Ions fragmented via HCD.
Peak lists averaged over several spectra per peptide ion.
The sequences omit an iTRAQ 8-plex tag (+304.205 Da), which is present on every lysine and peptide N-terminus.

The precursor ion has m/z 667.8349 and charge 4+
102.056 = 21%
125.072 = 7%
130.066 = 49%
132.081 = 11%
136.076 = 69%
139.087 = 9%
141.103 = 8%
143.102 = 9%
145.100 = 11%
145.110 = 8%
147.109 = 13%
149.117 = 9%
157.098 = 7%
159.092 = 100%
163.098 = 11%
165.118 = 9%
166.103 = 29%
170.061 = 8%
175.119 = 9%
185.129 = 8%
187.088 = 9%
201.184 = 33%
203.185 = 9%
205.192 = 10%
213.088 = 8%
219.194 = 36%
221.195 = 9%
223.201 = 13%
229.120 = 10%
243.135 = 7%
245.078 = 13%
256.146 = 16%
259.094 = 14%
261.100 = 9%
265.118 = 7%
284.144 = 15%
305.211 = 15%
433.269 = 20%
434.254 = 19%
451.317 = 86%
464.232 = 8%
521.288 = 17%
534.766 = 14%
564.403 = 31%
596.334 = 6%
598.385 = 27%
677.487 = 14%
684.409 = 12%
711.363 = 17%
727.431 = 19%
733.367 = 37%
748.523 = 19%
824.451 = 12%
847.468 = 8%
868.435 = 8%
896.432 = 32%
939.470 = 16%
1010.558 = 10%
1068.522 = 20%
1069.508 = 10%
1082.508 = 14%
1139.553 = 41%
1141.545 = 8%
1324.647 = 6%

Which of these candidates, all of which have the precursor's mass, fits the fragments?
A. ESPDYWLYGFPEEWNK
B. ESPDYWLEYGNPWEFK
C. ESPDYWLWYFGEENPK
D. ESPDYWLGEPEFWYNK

Answer: B, ESPDYWLEYGNPWEFK. The number of matched b and y ions is 6 for A, 10 for B, 6 for C and 6 for D.

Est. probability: 0.99
Peak annotations:
imm E 102.056
imm Y 136.076
imm W 159.092
whole tag 305.211
b1 434.254
y1 451.317
b2 521.288
y2 598.385
y3 727.431
b4 733.367
a5 868.435
b5 896.432
y5 1010.558
b6 1082.508
b8 1324.647